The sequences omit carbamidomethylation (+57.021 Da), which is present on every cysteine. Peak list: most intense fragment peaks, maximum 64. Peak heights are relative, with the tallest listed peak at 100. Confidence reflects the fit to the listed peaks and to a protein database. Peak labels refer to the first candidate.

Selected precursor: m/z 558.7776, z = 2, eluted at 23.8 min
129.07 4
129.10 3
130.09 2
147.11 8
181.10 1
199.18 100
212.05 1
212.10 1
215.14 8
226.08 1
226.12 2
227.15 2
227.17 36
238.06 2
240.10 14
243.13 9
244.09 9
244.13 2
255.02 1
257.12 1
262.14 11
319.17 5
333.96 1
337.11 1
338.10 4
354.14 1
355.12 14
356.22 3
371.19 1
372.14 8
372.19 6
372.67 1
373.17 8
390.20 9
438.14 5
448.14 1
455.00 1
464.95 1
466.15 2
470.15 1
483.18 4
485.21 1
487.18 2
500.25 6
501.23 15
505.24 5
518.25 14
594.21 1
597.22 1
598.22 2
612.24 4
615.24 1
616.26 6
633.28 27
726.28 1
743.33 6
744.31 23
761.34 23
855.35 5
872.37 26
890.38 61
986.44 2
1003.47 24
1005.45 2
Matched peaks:
  147.11 y1 +K
  262.14 y2 +D
  390.20 y3 +Q
  518.25 y4 +Q
  633.28 y5 +D
  761.34 y6 +Q
  890.38 y7 +E
  1003.47 y8 +L
  227.17 b2 +IL
  356.22 b3 +E
  129.10 y1-18
  130.09 y1-17
  244.13 y2-18
  372.19 y3-18
  373.17 y3-17
  500.25 y4-18
  501.23 y4-17
  616.26 y5-17
  743.33 y6-18
  744.31 y6-17
  872.37 y7-18
  986.44 y8-17
  199.18 a2
  215.14 int. LE-28
  243.13 int. LE
  244.09 int. QD
  257.12 int. QQ
  371.19 int. LEQ
  487.18 int. DQQD
Best candidate: ILEQDQQDK
Estimated probability: 99%
Modifications: none
Bond coverage: 8 of 8

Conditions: Sample source (organism): Homo sapiens. Digested with trypsin. The method of fragmentation was HCD.